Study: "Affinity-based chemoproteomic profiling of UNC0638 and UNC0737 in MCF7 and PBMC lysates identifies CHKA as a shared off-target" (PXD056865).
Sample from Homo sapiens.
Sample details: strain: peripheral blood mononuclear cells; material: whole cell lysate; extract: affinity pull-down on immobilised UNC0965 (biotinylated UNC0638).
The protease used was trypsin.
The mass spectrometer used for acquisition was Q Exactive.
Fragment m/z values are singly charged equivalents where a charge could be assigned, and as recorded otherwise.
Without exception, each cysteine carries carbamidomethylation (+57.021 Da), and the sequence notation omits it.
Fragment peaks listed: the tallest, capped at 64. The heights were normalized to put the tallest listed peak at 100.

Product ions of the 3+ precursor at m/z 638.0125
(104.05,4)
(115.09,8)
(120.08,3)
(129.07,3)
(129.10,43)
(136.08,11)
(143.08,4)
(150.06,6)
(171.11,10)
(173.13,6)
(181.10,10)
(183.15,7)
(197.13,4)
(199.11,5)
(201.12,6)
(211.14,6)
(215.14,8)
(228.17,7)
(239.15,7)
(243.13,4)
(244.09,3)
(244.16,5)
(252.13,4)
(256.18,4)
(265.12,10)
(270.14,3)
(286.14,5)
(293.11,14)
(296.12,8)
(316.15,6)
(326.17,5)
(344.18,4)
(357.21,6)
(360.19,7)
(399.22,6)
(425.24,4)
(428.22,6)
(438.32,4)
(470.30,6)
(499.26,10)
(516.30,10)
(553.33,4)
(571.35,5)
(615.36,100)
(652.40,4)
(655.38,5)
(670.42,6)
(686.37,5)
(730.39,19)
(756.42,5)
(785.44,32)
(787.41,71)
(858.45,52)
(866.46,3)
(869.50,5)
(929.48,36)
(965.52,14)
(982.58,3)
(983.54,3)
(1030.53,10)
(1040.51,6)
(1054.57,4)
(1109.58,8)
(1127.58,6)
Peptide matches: {"VKELTVDPTAAGDVRPIM": "99%"}
Mods: none | Elemental formula: C83H142N22O27S | Calculated monoisotopic mass: 1911.0135 Da | Cleavages seen: 15 of 17 | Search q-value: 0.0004 | Organism: Homo sapiens | Cleavage: one end was not made by the enzyme
Identified fragments:
Imm-M 104.05
internal AA-CO 115.09
internal AG 129.07
internal AA 143.08
y1 150.06
internal PT-CO 171.11
internal TV-CO 173.13
internal PT-H2O 181.10
internal LT-H2O 197.13
internal PT 199.11
internal TV 201.12
b2-NH3 211.14
internal LT 215.14
b2 228.17
internal EL 243.13
internal AGD 244.09
internal PTA-H2O 252.13
internal VR 256.18
internal PTA 270.14
internal TVD 316.15
internal ELT-H2O 326.17
internal ELT 344.18
b3 357.21
y3 360.19
internal GDVR 428.22
b4 470.30
y4-NH3 499.26
y4 516.30
b5-H2O 553.33
b5 571.35
y5 615.36
b6-H2O 652.40
b6 670.42
y6 730.39
b7 785.44
y7 787.41
y8 858.45
y9 929.48
b9-H2O 965.52
b9 983.54
y10 1030.53
b10 1054.57
y11-H2O 1109.58
y11 1127.58